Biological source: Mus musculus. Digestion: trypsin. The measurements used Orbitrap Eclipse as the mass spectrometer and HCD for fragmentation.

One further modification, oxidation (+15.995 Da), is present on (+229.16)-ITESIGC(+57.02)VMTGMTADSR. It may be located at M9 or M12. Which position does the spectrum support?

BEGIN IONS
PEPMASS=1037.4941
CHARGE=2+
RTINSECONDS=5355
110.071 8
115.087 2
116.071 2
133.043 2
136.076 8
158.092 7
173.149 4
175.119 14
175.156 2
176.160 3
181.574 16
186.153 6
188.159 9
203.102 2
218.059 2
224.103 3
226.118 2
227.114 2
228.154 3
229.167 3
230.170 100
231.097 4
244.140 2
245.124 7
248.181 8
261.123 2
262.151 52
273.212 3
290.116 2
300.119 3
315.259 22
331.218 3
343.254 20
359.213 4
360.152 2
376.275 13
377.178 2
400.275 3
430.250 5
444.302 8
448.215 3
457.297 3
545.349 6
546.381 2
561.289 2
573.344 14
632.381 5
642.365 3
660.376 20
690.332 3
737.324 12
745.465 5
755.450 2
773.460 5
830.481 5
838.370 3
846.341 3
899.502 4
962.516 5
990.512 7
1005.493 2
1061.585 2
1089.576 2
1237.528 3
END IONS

Checked against y7 at 737.324 and y8 at 838.370: M9 fits, no fit for M12. The site turns out to be M9: (+229.16)-ITESIGC(+57.02)VM(+15.99)TGMTADSR.

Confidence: almost certain, 99%
Interpreted peaks:
133.043 → immonium C(cam)
158.092 → y1-NH3
175.119 → y1
203.102 → int. TE-CO
218.059 → int. GC(+57.02)
230.170 → intact tag
231.097 → int. TE
244.140 → y2-H2O
245.124 → y2-NH3
262.151 → y2
290.116 → int. TGM
315.259 → a1
343.254 → b1
360.152 → y3-NH3
377.178 → y3
444.302 → b2
448.215 → y4
545.349 → a3
573.344 → b3
632.381 → a4
642.365 → b4-H2O
660.376 → b4
737.324 → y7
745.465 → a5
755.450 → b5-H2O
773.460 → b5
830.481 → b6
838.370 → y8
962.516 → a7
990.512 → b7
1005.493 → parent-CH4SO(2+)
1061.585 → a8
1089.576 → b8
1237.528 → y12-CH4SO